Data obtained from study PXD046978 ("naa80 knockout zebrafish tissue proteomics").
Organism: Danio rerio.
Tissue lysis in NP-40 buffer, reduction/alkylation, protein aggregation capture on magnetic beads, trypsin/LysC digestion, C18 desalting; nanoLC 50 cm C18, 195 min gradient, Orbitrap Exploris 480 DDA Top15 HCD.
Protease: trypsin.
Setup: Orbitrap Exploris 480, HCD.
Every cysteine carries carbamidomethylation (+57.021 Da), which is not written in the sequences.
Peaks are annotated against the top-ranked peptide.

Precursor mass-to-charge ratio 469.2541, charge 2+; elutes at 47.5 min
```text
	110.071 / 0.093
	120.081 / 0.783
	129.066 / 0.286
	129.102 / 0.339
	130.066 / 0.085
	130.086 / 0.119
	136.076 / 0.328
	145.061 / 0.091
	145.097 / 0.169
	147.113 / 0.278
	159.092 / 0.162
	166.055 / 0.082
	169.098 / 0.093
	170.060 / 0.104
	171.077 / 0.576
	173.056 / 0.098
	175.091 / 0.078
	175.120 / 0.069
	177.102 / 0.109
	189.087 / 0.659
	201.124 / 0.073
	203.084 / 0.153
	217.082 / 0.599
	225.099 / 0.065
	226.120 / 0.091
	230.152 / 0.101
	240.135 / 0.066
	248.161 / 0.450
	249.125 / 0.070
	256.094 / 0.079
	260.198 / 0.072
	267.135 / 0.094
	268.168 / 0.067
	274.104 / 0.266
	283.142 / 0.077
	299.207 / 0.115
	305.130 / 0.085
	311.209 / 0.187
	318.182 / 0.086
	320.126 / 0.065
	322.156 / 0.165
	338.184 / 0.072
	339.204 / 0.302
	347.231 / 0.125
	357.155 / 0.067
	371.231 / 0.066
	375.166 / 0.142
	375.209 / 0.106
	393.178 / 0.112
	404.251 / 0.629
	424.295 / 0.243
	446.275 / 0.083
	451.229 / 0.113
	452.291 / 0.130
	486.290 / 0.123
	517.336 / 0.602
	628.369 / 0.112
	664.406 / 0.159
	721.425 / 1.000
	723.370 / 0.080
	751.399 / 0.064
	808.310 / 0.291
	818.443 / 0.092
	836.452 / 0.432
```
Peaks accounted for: 147.11 -> y1+, 248.16 -> y2+, 347.23 -> y3+, 404.25 -> y4+, 517.34 -> y5+, 664.41 -> y6+, 721.43 -> y7+, 836.45 -> y8+, 217.08 -> b2+, 274.10 -> b3+, 129.10 -> y1-H2O+, 130.09 -> y1-NH3+, 230.15 -> y2-H2O+, 818.44 -> y8-H2O+, 256.09 -> b3-H2O+, 189.09 -> a2+, 145.06 -> internal DG-CO, 173.06 -> internal DG, 201.12 -> internal VT, 318.18 -> internal GFI, 320.13 -> internal DGF, 371.23 -> internal IGVT, 120.08 -> immonium F
Hits:
1. TDGFIGVTK [0.99]
Molecular formula: C42H68N10O14 | Explained intensity: 56% | Source protein: Vitellogenin 3, phosvitinless isoform X1 (vtg3, A0AC58GPD5) | Species: Danio rerio | Observed mass: 936.494 Da | Specificity: one end was not made by the enzyme